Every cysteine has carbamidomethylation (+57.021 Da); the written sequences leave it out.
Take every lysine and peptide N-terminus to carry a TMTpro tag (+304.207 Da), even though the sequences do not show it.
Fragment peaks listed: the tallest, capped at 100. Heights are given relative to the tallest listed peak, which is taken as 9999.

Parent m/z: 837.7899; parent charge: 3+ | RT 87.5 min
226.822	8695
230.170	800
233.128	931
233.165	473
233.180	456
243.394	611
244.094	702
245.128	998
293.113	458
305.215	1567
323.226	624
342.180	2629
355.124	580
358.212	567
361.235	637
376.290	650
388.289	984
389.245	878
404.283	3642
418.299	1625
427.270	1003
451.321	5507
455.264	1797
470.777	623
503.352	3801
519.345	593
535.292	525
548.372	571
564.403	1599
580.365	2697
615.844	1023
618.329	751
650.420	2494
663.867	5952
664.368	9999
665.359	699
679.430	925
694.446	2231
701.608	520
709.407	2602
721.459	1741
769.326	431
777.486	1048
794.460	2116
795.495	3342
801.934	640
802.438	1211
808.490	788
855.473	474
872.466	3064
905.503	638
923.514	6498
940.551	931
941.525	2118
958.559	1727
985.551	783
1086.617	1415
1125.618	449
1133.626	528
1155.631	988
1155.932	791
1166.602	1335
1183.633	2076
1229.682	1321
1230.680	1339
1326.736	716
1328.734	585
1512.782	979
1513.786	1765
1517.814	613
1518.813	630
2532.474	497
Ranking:
1) LYLTYQNEQLFDDLK 99%
Elemental formula: C104[13C]14H181N21[15N]4O34
Calculated mass: 2510.3554 Da
From protein: diguanylate cyclase (Bd3125, Q6MIM9)
Protein's organism: Bdellovibrio bacteriovorus
Peak labels: 305.215: whole tag, 418.299: b1, 451.321: y1, 564.403: y2, 679.430: y3, 694.446: b3, 777.486: b4-H2O, 794.460: y4, 795.495: b4, 923.514: y5-H2O, 940.551: b5-H2O, 941.525: y5, 958.559: b5, 1086.617: b6, 1183.633: b7-NH3
Further peaks fit a co-eluting peptide: VVFASDPYPPFIYEEK (3+), giving 503.352: b2, 580.365: y2, 650.420: b3, 709.407: y3, 721.459: b4, 808.490: b5, 872.466: y4, 985.551: y5, 1229.682: y7, 1326.736: y8

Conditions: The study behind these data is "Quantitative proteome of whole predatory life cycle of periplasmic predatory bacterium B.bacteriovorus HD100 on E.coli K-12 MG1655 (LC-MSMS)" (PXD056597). Organism(s): Bdellovibrio bacteriovorus HD100. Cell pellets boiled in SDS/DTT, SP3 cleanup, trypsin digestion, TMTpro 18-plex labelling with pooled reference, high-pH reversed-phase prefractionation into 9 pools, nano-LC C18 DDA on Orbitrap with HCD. Sample details: strain: HD100 and K-12 MG1655; material: cell pellet; genotype: wild type; medium: Ca/HEPES buffer. The protein sample was treated with trypsin for digestion. Instrument | Orbitrap Fusion Lumos.